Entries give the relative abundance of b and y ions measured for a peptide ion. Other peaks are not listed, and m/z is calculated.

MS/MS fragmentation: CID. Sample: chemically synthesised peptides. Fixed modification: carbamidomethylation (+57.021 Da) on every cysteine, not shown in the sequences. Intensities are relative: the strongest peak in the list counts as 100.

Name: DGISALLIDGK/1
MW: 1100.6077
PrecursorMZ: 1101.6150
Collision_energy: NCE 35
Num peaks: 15
319.161 2 y(3)+
373.172 1 b(4)+
432.245 14 y(4)+
444.209 11 b(5)+
545.329 33 y(5)+
557.293 42 b(6)+
658.413 22 y(6)+
670.377 99 b(7)+
729.451 16 y(7)+
783.461 52 b(8)+
816.483 31 y(8)+
898.488 30 b(9)+
929.567 5 y(9)+
955.509 8 b(10)+
986.588 100 y(10)+

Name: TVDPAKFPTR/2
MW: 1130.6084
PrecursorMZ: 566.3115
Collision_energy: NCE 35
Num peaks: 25
175.119 1 y(1)+
201.123 4 b(2)+
276.167 1 y(2)+
306.671 1 b(6)++
316.150 8 b(3)+
324.695 3 y(5)++
360.214 2 y(6)++
373.219 12 y(3)+
380.205 1 b(7)++
408.740 100 y(7)++
413.203 1 b(4)+
466.253 50 y(8)++
479.256 1 b(9)++
484.240 3 b(5)+
515.788 4 y(9)++
520.288 29 y(4)+
612.335 1 b(6)+
648.383 12 y(5)+
719.420 6 y(6)+
759.404 3 b(7)+
816.473 32 y(7)+
856.456 1 b(8)+
931.500 16 y(8)+
957.504 2 b(9)+
1030.568 1 y(9)+

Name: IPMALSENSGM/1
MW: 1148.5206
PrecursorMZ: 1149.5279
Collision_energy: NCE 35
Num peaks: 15
342.185 3 b(3)+
408.155 6 y(4)+
413.222 84 b(4)+
526.306 70 b(5)+
537.197 5 y(5)+
613.338 22 b(6)+
624.229 24 y(6)+
737.313 25 y(7)+
742.380 80 b(7)+
808.351 32 y(8)+
856.423 100 b(8)+
939.391 15 y(9)+
943.455 81 b(9)+
1000.477 49 b(10)+
1036.444 77 y(10)+

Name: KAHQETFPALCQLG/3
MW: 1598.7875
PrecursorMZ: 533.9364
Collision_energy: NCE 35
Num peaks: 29
169.103 1 b(3)++
189.123 5 y(2)+
200.139 1 b(2)+
233.132 1 b(4)++
297.653 1 b(5)++
317.182 1 y(3)+
337.198 1 b(3)+
348.177 1 b(6)++
421.711 10 b(7)++
465.257 1 b(4)+
470.238 3 b(8)++
477.213 7 y(4)+
505.756 8 b(9)++
562.298 12 b(10)++
590.297 1 y(5)+
594.299 1 b(5)+
642.314 15 b(11)++
695.347 1 b(6)+
706.343 100 b(12)++
736.354 2 y(13)++
758.387 4 y(7)+
762.885 3 b(13)++
842.416 2 b(7)+
905.455 1 y(8)+
939.468 1 b(8)+
1006.503 1 y(9)+
1010.505 1 b(9)+
1123.589 1 b(10)+
1283.620 1 b(11)+

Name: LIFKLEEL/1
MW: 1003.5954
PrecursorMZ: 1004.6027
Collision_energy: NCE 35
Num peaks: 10
374.244 6 b(3)+
390.187 1 y(3)+
502.339 14 b(4)+
503.271 4 y(4)+
615.423 39 b(5)+
631.366 18 y(5)+
744.465 54 b(6)+
778.435 33 y(6)+
873.508 100 b(7)+
891.519 4 y(7)+